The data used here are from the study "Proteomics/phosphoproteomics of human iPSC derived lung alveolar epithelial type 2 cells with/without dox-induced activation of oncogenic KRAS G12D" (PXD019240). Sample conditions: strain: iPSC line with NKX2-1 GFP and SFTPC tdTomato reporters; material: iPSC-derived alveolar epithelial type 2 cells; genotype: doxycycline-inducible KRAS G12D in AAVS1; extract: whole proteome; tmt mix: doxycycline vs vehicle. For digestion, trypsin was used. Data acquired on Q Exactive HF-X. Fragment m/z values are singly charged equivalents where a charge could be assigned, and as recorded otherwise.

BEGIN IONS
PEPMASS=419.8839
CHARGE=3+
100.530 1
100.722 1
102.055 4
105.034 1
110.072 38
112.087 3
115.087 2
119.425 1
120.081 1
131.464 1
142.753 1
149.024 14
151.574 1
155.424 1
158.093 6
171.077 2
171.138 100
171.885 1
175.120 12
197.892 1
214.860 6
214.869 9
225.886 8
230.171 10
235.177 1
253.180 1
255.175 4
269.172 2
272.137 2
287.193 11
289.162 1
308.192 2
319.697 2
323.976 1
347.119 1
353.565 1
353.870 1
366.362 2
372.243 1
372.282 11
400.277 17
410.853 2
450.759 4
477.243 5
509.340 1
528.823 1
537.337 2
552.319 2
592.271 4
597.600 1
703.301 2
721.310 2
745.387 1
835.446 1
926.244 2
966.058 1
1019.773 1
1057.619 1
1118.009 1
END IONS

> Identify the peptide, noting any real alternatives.
(tmt)-GIHEDSTNR (confidence 99%)

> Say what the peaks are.
m/z 102.055: imm. E
m/z 110.072: imm. H
m/z 112.087: imm. R-NH3
m/z 158.093: y1-NH3
m/z 175.120: y1
m/z 230.171: tag ion
m/z 269.172: b3++
m/z 272.137: y2-NH3
m/z 287.193: b1
m/z 289.162: y2
m/z 372.282: a2
m/z 400.277: b2
m/z 477.243: y4
m/z 509.340: a3
m/z 537.337: b3
m/z 592.271: y5
m/z 703.301: y6-H2O
m/z 721.310: y6

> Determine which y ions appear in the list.
y1, y2, y4, y5 and y6.

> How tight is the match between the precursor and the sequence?
The expected m/z is 419.8843, making the error -1.1 ppm.

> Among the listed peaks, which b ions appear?
b1, b2 and b3.

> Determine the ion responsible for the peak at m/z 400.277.
The annotation at m/z 400.277 is b2, which stands for the first 2 residues (GI), charge 1+.